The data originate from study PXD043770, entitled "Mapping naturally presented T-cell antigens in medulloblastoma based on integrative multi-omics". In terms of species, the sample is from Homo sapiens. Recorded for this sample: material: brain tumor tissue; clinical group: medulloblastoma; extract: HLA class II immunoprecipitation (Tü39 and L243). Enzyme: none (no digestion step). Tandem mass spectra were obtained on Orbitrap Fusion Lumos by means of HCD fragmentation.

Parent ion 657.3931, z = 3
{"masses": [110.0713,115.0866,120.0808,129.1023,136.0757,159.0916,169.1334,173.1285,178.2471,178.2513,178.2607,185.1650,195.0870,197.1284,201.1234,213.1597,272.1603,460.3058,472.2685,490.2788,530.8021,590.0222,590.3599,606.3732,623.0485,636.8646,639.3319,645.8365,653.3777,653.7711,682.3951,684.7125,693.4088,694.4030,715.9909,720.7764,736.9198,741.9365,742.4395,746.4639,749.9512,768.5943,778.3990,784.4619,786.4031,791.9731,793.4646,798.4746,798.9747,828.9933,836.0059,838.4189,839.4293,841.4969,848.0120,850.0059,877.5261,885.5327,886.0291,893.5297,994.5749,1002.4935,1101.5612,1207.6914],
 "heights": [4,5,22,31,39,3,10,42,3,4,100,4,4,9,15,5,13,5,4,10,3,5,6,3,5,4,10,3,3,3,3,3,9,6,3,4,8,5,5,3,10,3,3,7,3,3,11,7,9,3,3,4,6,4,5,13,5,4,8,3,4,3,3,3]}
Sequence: TVLYRIFTVNHKLLPVG
Estimated confidence: confident, 99%
Runners-up: nothing close
Modifications: none
Molecular formula: C94H152N24O22
Theoretical neutral mass: 1969.1513 Da
Precursor mass error: +3.1 ppm
Share of listed intensity explained: 39%
Bonds covered: 10 of 16
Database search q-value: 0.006
Protein: Complement C3 (C3, P01024)
Location: 144-160
Organism: Homo sapiens
Precursor neutral mass: 1969.157 Da
Order taken from the database: T1-V2, Y4-I6, H11-K12, P15-G17
Peaks accounted for: 110.0713 -> immonium H, 120.0808 -> immonium F, 136.0757 -> immonium Y, 173.1285 -> a2+, 201.1234 -> b2+, 272.1603 -> y3+, 530.8021 -> y10-NH3++, 736.9198 -> b12++, 746.4639 -> b6+, 784.4619 -> b13-H2O++, 793.4646 -> b13++, 828.9933 -> y14++, 841.4969 -> b14-NH3++, 850.0059 -> b14++, 877.5261 -> y8+, 885.5327 -> y15++, 886.0291 -> y15++ isotope, 893.5297 -> b7+, 994.5749 -> b8+, 1207.6914 -> b10+